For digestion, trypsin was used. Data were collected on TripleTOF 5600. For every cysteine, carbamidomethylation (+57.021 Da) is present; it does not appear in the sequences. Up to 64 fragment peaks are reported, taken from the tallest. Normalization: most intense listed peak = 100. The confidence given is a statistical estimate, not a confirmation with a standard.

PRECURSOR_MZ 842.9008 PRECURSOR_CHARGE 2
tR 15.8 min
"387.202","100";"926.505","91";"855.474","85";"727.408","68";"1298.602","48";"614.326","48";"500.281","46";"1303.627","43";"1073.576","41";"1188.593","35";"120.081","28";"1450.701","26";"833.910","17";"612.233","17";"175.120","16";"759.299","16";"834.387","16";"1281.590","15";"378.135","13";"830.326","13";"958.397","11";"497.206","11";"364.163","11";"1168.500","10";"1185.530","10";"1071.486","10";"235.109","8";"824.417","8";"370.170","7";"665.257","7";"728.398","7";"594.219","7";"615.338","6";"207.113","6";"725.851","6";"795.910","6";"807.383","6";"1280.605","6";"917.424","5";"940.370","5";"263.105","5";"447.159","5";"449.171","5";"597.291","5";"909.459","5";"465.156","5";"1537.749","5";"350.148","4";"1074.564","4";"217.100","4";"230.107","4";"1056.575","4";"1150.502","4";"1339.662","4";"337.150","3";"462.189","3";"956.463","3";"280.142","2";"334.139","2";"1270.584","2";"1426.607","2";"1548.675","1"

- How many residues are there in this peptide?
  14 residues long.

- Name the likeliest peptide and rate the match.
    FSFDDFAQLNLPDR, confident, 99%

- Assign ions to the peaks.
  m/z 387.20: y3
m/z 926.51: y8
m/z 855.47: y7
m/z 727.41: y6
m/z 1298.60: b11
m/z 614.33: y5
m/z 500.28: y4
m/z 1303.63: y11
m/z 1073.58: y9
m/z 1188.59: y10
m/z 120.08: immonium F
m/z 1450.70: y12
m/z 833.91: precursor-H2O 2+
m/z 612.23: b5
m/z 175.12: y1
m/z 759.30: b6
m/z 834.39: precursor-NH3 2+
m/z 1281.59: b11-NH3
m/z 830.33: b7
m/z 958.40: b8
m/z 497.21: b4
m/z 364.16: b3-H2O
m/z 1168.50: b10-NH3
m/z 1185.53: b10
m/z 1071.49: b9
m/z 235.11: b2
m/z 370.17: y3-NH3
m/z 594.22: b5-H2O
m/z 207.11: a2
m/z 725.85: y12 2+
m/z 1280.61: b11-H2O
m/z 940.37: b8-H2O
m/z 263.11: FD internal
m/z 597.29: y5-NH3
m/z 1537.75: y13
m/z 217.10: b2-H2O
m/z 334.14: DFA internal

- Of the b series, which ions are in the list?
  b2, b4, b5, b6, b7, b8, b9, b10 and b11.

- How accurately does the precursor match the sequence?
  m/z calculated: 842.9019. Resulting error: -1.3 ppm.

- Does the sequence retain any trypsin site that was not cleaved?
  Zero missed sites.

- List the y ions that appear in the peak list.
  y1, y3, y4, y5, y6, y7, y8, y9, y10, y11, y12 and y13.